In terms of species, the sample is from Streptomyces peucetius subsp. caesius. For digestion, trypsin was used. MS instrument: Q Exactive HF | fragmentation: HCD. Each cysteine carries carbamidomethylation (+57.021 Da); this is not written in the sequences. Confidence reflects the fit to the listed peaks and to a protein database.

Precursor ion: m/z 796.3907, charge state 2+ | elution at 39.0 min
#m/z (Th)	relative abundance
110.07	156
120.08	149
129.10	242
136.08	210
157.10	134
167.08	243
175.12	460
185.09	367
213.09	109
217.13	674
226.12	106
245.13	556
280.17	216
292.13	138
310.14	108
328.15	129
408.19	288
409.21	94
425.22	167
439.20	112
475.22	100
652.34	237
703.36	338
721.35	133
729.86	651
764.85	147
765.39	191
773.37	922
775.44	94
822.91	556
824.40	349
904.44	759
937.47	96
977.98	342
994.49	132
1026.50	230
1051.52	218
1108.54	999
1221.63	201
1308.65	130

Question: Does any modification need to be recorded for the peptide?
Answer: Nope.

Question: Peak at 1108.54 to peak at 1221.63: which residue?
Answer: A residue mass of 113.08, that of leucine or isoleucine (L/I), matches the observed gap of 113.09.

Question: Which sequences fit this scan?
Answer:
  GEPSIGGGLGDQVYSR	99%

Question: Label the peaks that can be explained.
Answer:
| m/z | ion |
|---|---|
| 175.12 | y1 |
| 425.22 | y3 |
| 652.34 | y5 |
| 824.40 | y7 |
| 937.47 | y8 |
| 994.49 | y9 |
| 1051.52 | y10 |
| 1108.54 | y11 |
| 1221.63 | y12 |
| 1308.65 | y13 |
| 703.36 | y14++ |
| 408.19 | y3-NH3 |
| 136.08 | immonium Y |

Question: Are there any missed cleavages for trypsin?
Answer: None present.

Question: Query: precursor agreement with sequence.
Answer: Calculated m/z 796.3892 implies an error of +1.9 ppm.

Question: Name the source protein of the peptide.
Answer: ATP-dependent Clp protease proteolytic subunit (clpP, A0ABY6IHH4), residues 6 to 21.

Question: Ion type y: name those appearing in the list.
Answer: y1, y3, y5, y7, y8, y9, y10, y11, y12, y13 and y14.